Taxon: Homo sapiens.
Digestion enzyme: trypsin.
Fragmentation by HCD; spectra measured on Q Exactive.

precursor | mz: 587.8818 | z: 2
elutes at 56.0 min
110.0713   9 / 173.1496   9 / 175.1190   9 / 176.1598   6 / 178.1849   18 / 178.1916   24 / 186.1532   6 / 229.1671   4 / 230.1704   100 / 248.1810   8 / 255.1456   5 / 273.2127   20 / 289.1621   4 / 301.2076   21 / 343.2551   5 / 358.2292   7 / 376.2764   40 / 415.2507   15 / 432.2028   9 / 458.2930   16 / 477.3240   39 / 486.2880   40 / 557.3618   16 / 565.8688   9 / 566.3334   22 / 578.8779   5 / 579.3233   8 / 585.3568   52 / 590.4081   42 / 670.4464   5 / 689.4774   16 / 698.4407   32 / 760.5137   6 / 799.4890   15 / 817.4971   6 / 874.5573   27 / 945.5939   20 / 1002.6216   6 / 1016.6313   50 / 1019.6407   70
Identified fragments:
cleaved tag 230.1704
a1 273.2127
b1 301.2076
b2 358.2292
y1 376.2764
b3 415.2507
a4 458.2930
y2 477.3240
b4 486.2880
a5 557.3618
precursor-H2O++ 578.8779
b5 585.3568
y3 590.4081
a6 670.4464
y4 689.4774
b6 698.4407
y5 760.5137
b7 799.4890
y7 874.5573
Ranked matches: {"(+229.16)-AGGAVLTK(+229.16)": "99%"}
PTMs: a TMT 6/10/11-plex tag on the N-terminus and a TMT 6/10/11-plex tag on K8; Chemical formula: C47[13C]8H97N11[15N]2O14; Error: +0.3 ppm; Intensity explained: 63%; Cleavages seen: 7 of 7; Protein match: All-trans-retinol 13,14-reductase (RETSAT, Q6NUM9); Position in protein: 310-317